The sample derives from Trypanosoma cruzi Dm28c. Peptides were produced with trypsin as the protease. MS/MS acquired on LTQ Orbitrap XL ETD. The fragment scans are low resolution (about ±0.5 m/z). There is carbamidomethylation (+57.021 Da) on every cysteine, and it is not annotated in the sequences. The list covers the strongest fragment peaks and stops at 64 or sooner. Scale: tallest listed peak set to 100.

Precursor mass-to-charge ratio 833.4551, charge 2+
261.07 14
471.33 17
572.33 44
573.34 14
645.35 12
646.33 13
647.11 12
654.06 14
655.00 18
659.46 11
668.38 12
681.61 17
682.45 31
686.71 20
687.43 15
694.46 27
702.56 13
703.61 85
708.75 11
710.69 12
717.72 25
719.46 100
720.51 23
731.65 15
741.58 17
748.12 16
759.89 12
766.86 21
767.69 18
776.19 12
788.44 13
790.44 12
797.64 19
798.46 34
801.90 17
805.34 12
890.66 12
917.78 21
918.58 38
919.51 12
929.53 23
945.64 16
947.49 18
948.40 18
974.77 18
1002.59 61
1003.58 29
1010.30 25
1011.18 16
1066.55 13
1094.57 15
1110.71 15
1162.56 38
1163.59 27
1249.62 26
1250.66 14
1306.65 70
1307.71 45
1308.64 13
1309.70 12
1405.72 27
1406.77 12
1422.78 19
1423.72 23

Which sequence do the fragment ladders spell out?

Precursor at m/z 833.4551 and 2+, hence neutral mass 1664.896 Da.

Reading the y ions from the C-terminus, with water plus a proton (19.018) as the start:
y ion 471.33: +452.31 = an unresolved gap
y ion 572.33: +101.00 = T
y ion 719.46: +147.13 = F
y ion 945.64: +226.18 = a gap consistent with E + P, or L/I + L/I
y ion 1002.59: +56.95 = G
y ion 1162.56: +159.97 = C(+57.02)
y ion 1249.62: +87.06 = S
y ion 1306.65: +57.03 = G
y ion 1405.72: +99.07 = V
End of the y ladder to MH+: 260.18 = a gap consistent with E + M, or F + L/I, or L/I + M(+15.99), or P + Y

b series | from N-terminus | start H+ (1.007):
b2 261.07: +260.06 = a gap consistent with E + M, or F + L/I, or L/I + M(+15.99), or P + Y
b ion 947.49: +686.42 = an unresolved gap
b ion 1094.57: +147.08 = F
b ion 1422.78: +328.21 = an unresolved gap
The gap from the last b ion to the whole peptide (MH+, less water) is 225.11, which corresponds to a gap consistent with K/Q + P

Between the cleavages of b 1422.78 and y 471.33, by the precursor mass: 227.20 = a gap consistent with A + R, or K/Q + V, or L/I + N

Together the steps give [260.06 Da]VGSCG[226.18 Da]FT[227.20 Da][225.11 Da], with each open stretch written as its mass.

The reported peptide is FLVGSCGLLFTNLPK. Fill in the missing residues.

260.06 Da is FL, whose residues add up to 260.152.
226.18 Da is LL, whose residues add up to 226.168.
227.20 Da is NL, whose residues add up to 227.127.
225.11 Da is PK, whose residues add up to 225.148.
Total: 1664.896 Da calculated, 1664.896 Da from the precursor.

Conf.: almost certain, 99%
Identified fragments: 261.07 b2 | 471.33 y4 | 572.33 y5 | 573.34 y5 isotope | 646.33 b6-H2O | 654.06 y12++ | 703.61 y13++ | 719.46 y6 | 720.51 y6 isotope | 759.89 y14++ | 929.53 b9-H2O | 945.64 y8 | 947.49 b9 | 1002.59 y9 | 1003.58 y9 isotope | 1066.55 a10 | 1094.57 b10 | 1162.56 y10 | 1163.59 y10 isotope | 1249.62 y11 | 1250.66 y11 isotope | 1306.65 y12 | 1307.71 y12 isotope | 1405.72 y13 | 1406.77 y13 isotope | 1422.78 b13